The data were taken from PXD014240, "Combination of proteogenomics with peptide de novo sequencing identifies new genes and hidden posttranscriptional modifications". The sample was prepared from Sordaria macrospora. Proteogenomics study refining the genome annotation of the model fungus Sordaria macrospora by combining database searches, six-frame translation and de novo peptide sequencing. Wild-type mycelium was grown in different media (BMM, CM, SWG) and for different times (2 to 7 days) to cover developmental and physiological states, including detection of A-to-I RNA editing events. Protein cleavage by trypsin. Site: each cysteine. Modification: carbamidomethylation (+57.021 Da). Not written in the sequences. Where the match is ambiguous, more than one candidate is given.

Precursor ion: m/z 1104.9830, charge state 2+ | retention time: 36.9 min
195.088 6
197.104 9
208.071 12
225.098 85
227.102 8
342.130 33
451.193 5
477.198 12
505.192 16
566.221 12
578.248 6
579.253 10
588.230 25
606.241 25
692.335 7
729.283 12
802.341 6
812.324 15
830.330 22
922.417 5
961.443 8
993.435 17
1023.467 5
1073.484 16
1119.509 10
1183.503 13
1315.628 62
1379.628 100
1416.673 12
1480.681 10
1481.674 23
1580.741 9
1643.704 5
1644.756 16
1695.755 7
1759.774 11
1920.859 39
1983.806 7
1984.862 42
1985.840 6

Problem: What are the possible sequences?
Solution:
* SHPEDYTPVCTTELGEM(ox)AR | 99%

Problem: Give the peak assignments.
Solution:
197.104  a2
225.098  b2
227.102  internal-PE
342.130  internal-PED
451.193  b4
477.198  internal-DYTP
505.192  internal-PEDY
566.221  b5
579.253  y5
606.241  internal-PEDYT
692.335  y6
729.283  b6
812.324  b7-H2O
830.330  b7
922.417  y8
1023.467  y9
1119.509  y10-CH4SO
1183.503  y10
1315.628  y12-CH4SO
1379.628  y12
1416.673  y13-CH4SO
1480.681  y13
1920.859  y17-CH4SO
1984.862  y17

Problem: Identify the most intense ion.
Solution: The annotation at m/z 1379.628 is y12, which stands for the last 12 residues (PVCTTELGEMAR), charge 1+.

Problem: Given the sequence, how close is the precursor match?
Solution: Referenced to the computed m/z of 1104.9804, the error is +2.3 ppm.

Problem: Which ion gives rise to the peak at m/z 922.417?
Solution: At m/z 922.417 the ion is y8, which denotes the last 8 residues (TELGEMAR), charge 1+.

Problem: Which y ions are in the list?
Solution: y5, y6, y8, y9, y10, y12, y13 and y17.